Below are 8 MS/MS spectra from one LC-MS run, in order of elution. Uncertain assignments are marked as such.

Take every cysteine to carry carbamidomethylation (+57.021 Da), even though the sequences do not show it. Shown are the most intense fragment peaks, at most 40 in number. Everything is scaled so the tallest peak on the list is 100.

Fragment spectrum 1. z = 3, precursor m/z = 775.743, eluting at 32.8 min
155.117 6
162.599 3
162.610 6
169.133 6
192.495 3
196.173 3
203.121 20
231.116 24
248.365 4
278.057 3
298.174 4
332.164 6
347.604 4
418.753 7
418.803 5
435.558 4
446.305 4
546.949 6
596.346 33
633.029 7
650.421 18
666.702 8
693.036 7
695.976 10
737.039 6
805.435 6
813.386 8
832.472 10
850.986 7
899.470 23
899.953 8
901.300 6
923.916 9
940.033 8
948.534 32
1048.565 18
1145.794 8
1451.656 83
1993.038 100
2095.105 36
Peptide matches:
1) VMTPVTSGKTS[+79.9663]PVKHVPQPVR: likely, 70%
2) VMTPVTSGKT[+79.9663]SPVKHVPQPVR: unlikely, 15%
Ion assignments under the best match:
155.117 6 unknown
162.599 3 unknown
162.610 6 unknown
169.133 6 unknown
192.495 3 unknown
196.173 3 unknown
203.121 20 a2
231.116 24 b2
248.365 4 unknown
278.057 3 unknown
298.174 4 TPV internal
332.164 6 b3
347.604 4 unknown
418.753 7 unknown
418.803 5 unknown
435.558 4 unknown
446.305 4 unknown
546.949 6 unknown
596.346 33 y5
633.029 7 unknown
650.421 18 unknown
666.702 8 unknown
693.036 7 unknown
695.976 10 unknown
737.039 6 unknown
805.435 6 y14++
813.386 8 unknown
832.472 10 y7
850.986 7 unknown
899.470 23 y16++
899.953 8 unknown
901.300 6 unknown
923.916 9 unknown
940.033 8 unknown
948.534 32 y18-H3PO4++
1048.565 18 unknown
1145.794 8 unknown
1451.656 83 unknown
1993.038 100 unknown
2095.105 36 y19

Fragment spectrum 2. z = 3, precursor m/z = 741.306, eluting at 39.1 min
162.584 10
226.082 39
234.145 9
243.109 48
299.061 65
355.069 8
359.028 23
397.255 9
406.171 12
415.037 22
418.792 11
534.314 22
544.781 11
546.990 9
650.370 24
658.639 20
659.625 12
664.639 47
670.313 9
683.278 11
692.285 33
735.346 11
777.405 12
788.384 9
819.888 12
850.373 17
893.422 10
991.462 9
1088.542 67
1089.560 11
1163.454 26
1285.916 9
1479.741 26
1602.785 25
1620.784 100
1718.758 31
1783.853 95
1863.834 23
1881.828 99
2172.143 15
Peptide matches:
1) NQYGS[+79.9663]S[+79.9663]HSLPDVQDHHIK: unlikely, 30%
2) NQYGS[+79.9663]SHS[+79.9663]LPDVQDHHIK: unlikely, 30%
3) NQYGSS[+79.9663]HS[+79.9663]LPDVQDHHIK: unlikely, 25%
Ion assignments under the best match:
162.584 10 unknown
226.082 39 b2-NH3
234.145 9 unknown
243.109 48 b2
299.061 65 unknown
355.069 8 unknown
359.028 23 unknown
397.255 9 y3
406.171 12 b3
415.037 22 unknown
418.792 11 unknown
534.314 22 y4
544.781 11 y9++
546.990 9 unknown
650.370 24 unknown
658.639 20 unknown
659.625 12 unknown
664.639 47 unknown
670.313 9 unknown
683.278 11 unknown
692.285 33 unknown
735.346 11 unknown
777.405 12 y6
788.384 9 unknown
819.888 12 unknown
850.373 17 unknown
893.422 10 unknown
991.462 9 unknown
1088.542 67 y9
1089.560 11 unknown
1163.454 26 unknown
1285.916 9 unknown
1479.741 26 unknown
1602.785 25 unknown
1620.784 100 unknown
1718.758 31 y15-H3PO4
1783.853 95 unknown
1863.834 23 unknown
1881.828 99 y16-H3PO4
2172.143 15 unknown

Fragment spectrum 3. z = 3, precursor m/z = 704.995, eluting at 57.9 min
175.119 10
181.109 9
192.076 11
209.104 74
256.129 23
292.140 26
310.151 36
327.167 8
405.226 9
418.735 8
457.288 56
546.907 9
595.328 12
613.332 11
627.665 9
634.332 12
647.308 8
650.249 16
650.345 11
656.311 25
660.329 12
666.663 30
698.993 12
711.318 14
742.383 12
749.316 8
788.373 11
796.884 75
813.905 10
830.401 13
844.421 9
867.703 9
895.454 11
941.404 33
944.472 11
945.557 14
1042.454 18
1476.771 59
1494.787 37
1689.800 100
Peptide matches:
1) AHTLPATVS[+79.9663]LTTESS[+79.9663]PGKR: possible, 55%
2) AHTLPAT[+79.9663]VSLTTESS[+79.9663]PGKR: unlikely, 30%
3) AHTLPATVS[+79.9663]LTTES[+79.9663]SPGKR: unlikely, 10%
Ion assignments under the best match:
175.119 10 y1
181.109 9 a2
192.076 11 unknown
209.104 74 b2
256.129 23 unknown
292.140 26 b3-H2O
310.151 36 b3
327.167 8 unknown
405.226 9 b4-H2O
418.735 8 unknown
457.288 56 y4
546.907 9 unknown
595.328 12 unknown
613.332 11 unknown
627.665 9 unknown
634.332 12 unknown
647.308 8 unknown
650.249 16 unknown
650.345 11 unknown
656.311 25 unknown
660.329 12 unknown
666.663 30 unknown
698.993 12 parent-H2O+++
711.318 14 y6
742.383 12 y7-H3PO4
749.316 8 unknown
788.373 11 unknown
796.884 75 y15-H3PO4++
813.905 10 unknown
830.401 13 unknown
844.421 9 unknown
867.703 9 unknown
895.454 11 unknown
941.404 33 y8
944.472 11 y9-H3PO4
945.557 14 unknown
1042.454 18 y9
1476.771 59 unknown
1494.787 37 unknown
1689.800 100 unknown

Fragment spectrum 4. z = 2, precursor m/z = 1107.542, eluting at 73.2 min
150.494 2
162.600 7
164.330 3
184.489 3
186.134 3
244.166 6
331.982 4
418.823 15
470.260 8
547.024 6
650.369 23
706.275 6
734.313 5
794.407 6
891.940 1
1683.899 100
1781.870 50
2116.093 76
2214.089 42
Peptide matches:
1) MTISPPPETKPTLSPS[+79.9663]PEPK: possible, 55%
Ion assignments:
150.494 2 unknown
162.600 7 unknown
164.330 3 unknown
184.489 3 unknown
186.134 3 unknown
244.166 6 y2
331.982 4 unknown
418.823 15 unknown
470.260 8 y4
547.024 6 unknown
650.369 23 unknown
706.275 6 unknown
734.313 5 y6
794.407 6 unknown
891.940 1 unknown
1683.899 100 y16-H3PO4
1781.870 50 y16
2116.093 76 unknown
2214.089 42 parent

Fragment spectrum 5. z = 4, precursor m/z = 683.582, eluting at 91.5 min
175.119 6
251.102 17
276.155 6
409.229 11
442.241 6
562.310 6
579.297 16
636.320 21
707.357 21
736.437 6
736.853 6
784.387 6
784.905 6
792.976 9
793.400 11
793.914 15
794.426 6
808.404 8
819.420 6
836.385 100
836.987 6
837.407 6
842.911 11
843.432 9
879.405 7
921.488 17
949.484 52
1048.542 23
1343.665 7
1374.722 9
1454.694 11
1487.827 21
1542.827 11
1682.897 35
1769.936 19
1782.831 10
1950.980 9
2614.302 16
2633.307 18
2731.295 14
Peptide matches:
1) ARVDHGAEIVIETLRLS[+79.9663]GGTS[+79.9663]PHR: unlikely, 35%
2) ARVDHGAEIVIET[+79.9663]LRLSGGTS[+79.9663]PHR: unlikely, 25%
3) ARVDHGAEIVIETLRLSGGT[+79.9663]S[+79.9663]PHR: unlikely, 20%
Ion assignments under the best match:
175.119 6 y1
251.102 17 unknown
276.155 6 unknown
409.229 11 y3
442.241 6 b4
562.310 6 unknown
579.297 16 b5
636.320 21 b6
707.357 21 b7
736.437 6 unknown
736.853 6 y13-H3PO4++
784.387 6 unknown
784.905 6 unknown
792.976 9 unknown
793.400 11 y14-H3PO4++
793.914 15 unknown
794.426 6 unknown
808.404 8 unknown
819.420 6 unknown
836.385 100 unknown
836.987 6 unknown
837.407 6 unknown
842.911 11 unknown
843.432 9 unknown
879.405 7 unknown
921.488 17 a9
949.484 52 b9
1048.542 23 b10
1343.665 7 y12-H3PO4
1374.722 9 unknown
1454.694 11 unknown
1487.827 21 unknown
1542.827 11 unknown
1682.897 35 unknown
1769.936 19 unknown
1782.831 10 y15
1950.980 9 unknown
2614.302 16 unknown
2633.307 18 unknown
2731.295 14 parent

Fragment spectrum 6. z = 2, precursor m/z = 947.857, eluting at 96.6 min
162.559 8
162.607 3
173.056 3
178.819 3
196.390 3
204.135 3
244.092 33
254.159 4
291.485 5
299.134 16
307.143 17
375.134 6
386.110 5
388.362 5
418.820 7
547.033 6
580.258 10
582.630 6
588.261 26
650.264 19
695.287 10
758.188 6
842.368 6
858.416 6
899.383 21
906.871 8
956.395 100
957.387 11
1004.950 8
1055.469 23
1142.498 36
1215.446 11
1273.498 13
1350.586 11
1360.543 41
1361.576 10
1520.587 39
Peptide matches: none found

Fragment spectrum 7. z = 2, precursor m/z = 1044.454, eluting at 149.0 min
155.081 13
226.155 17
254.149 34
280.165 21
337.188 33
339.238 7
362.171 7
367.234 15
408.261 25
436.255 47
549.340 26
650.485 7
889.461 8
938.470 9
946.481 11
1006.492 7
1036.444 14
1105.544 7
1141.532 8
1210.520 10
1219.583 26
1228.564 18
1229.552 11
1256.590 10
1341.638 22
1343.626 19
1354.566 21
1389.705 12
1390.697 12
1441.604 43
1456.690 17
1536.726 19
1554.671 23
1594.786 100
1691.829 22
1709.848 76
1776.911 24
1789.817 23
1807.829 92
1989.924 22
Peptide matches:
1) S[+79.9663]LPGVLSGSSSPHLGTAYT[+79.9663]P: likely, 75%
2) S[+79.9663]LPGVLSGSSSPHLGT[+79.9663]AYTP: unlikely, 15%
3) S[+79.9663]LPGVLSGSSS[+79.9663]PHLGTAYTP: unlikely, 5%
Ion assignments under the best match:
155.081 13 PG internal
226.155 17 unknown
254.149 34 PGV internal
280.165 21 b3-H3PO4
337.188 33 b4-H3PO4
339.238 7 unknown
362.171 7 y3-H3PO4
367.234 15 LPGV internal
408.261 25 unknown
436.255 47 b5-H3PO4
549.340 26 b6-H3PO4
650.485 7 unknown
889.461 8 unknown
938.470 9 y9-H3PO4
946.481 11 unknown
1006.492 7 unknown
1036.444 14 y9
1105.544 7 unknown
1141.532 8 unknown
1210.520 10 y11
1219.583 26 unknown
1228.564 18 unknown
1229.552 11 unknown
1256.590 10 y13-H3PO4
1341.638 22 unknown
1343.626 19 y14-H3PO4
1354.566 21 y13
1389.705 12 unknown
1390.697 12 unknown
1441.604 43 y14
1456.690 17 b15
1536.726 19 unknown
1554.671 23 y15
1594.786 100 unknown
1691.829 22 unknown
1709.848 76 y18-H3PO4
1776.911 24 unknown
1789.817 23 y18-H2O
1807.829 92 y18
1989.924 22 unknown

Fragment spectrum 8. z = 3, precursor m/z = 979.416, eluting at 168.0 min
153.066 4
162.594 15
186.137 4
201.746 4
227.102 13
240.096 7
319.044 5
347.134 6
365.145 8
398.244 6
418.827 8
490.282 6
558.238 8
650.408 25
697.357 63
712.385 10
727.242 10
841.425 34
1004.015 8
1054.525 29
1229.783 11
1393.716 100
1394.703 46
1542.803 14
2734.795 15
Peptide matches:
1) [-17.0265]-QTST[+79.9663]PNAS[+79.9663]DLEQQPEINVEEWLHK: unlikely, 20%
2) [-17.0265]-QTS[+79.9663]T[+79.9663]PNASDLEQQPEINVEEWLHK: unlikely, 15%
3) [-17.0265]-QT[+79.9663]ST[+79.9663]PNASDLEQQPEINVEEWLHK: unlikely, 10%
4) [-17.0265]-QTS[+79.9663]TPNAS[+79.9663]DLEQQPEINVEEWLHK: unlikely, 5%
Ion assignments under the best match:
153.066 4 unknown
162.594 15 unknown
186.137 4 unknown
201.746 4 unknown
227.102 13 PE internal
240.096 7 unknown
319.044 5 unknown
347.134 6 unknown
365.145 8 unknown
398.244 6 unknown
418.827 8 unknown
490.282 6 unknown
558.238 8 unknown
650.408 25 unknown
697.357 63 y11++
712.385 10 y5
727.242 10 unknown
841.425 34 y6
1004.015 8 unknown
1054.525 29 y8
1229.783 11 unknown
1393.716 100 y11
1394.703 46 unknown
1542.803 14 unknown
2734.795 15 unknown

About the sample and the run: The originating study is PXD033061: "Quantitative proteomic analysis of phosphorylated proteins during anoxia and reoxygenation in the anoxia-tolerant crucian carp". Source organism: Carassius carassius. The sample: material: brain; extract: phosphopeptides (TiO2 enrichment). Protein digestion was performed with trypsin. The mass spectrometer was Q Exactive.